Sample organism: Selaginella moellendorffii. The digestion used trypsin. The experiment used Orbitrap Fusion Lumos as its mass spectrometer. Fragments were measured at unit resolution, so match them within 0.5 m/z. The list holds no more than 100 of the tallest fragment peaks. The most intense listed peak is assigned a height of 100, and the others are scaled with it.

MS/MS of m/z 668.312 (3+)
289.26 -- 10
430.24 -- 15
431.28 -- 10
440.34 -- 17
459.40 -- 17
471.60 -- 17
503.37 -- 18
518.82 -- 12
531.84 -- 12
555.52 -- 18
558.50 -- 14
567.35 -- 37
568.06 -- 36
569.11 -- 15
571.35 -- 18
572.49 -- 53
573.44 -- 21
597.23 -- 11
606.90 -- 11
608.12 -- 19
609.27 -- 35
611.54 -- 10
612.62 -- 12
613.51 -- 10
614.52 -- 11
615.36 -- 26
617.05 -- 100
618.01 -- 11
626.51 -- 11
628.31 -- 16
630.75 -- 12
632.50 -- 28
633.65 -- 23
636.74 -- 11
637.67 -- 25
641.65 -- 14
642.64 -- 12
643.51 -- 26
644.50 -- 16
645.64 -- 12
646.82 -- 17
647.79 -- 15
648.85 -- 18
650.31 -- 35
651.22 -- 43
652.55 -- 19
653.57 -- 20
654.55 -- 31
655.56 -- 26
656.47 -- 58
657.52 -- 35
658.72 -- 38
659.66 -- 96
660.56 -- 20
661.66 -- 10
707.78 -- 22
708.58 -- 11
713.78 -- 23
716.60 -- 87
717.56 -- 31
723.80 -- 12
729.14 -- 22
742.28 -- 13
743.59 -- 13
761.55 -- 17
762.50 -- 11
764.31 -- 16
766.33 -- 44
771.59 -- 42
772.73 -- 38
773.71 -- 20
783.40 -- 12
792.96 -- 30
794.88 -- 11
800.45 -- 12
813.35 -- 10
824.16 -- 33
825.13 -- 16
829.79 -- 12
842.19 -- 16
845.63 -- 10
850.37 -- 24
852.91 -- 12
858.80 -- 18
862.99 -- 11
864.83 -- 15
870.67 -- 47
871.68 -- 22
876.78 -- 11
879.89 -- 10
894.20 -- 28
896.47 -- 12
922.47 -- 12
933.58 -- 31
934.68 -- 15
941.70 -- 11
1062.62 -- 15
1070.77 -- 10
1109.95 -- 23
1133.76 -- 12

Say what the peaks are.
[(289.26, "y2 +NR"), (503.37, "y4 +DV"), (632.50, "y5 +E"), (761.55, "y6 +E"), (933.58, "y8 +GD"), (1062.62, "y9 +E"), (531.84, "y9^2"), (567.35, "y10^2 +A"), (617.05, "y11^2 +V"), (716.60, "y13^2 +AQ"), (829.79, "y15^2 +II"), (894.20, "y16^2 +E"), (459.40, "b4"), (572.49, "b5 +I"), (643.51, "b6 +A"), (771.59, "b7 +Q"), (870.67, "b8 +V"), (941.70, "b9 +A"), (471.60, "b9^2"), (1070.77, "b10 +E"), (743.59, "a7 or y6-H2O"), (573.44, "b5 iso1"), (871.68, "b8 iso1"), (934.68, "y8 iso1")]

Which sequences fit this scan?
1. SEEIIAQVAEGDEEDVNR (99%)